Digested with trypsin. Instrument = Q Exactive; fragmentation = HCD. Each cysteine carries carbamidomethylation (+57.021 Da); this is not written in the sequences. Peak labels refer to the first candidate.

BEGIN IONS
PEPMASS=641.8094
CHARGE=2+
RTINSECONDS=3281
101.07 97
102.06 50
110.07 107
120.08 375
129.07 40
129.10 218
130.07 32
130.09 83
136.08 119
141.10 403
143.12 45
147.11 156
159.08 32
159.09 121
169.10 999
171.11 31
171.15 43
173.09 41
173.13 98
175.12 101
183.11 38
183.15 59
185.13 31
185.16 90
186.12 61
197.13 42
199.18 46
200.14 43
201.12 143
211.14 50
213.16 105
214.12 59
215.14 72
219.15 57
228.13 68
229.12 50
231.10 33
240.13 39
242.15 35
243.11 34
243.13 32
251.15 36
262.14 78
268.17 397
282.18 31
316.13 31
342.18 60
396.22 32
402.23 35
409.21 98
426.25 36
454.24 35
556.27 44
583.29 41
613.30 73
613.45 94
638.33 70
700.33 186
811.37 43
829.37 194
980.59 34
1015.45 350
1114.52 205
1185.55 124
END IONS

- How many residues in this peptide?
  Peptide length = 11 residues.

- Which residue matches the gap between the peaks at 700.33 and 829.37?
  The observed gap, 129.04, agrees with the residue mass of glutamate (E), 129.04.

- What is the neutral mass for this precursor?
  Taking the proton mass 1.00728 off the m/z and then multiplying by 2 gives 1281.604 Da.

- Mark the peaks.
  y1 +K	147.11
y2 +D	262.14
y3 +F	409.21
y4 +F	556.27
y5 +G	613.30
y6 +S	700.33
y7 +E	829.37
y8 +W	1015.45
y9 +V	1114.52
y10 +A	1185.55
b2 +PA	169.10
b3 +V	268.17
b4 +W	454.24
b5 +E	583.29
y1-H2O	129.10
y1-NH3	130.09
y7-H2O	811.37
a2	141.10
a4	426.25
internal AV-CO	143.12
internal AV	171.11
internal WE	316.13
imm. E	102.06
imm. F	120.08
imm. W	159.09

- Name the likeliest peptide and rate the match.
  {"PAVWESGFFDK": 0.99}

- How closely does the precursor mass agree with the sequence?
  The m/z should be 641.8088 in theory, so the error is +1.0 ppm.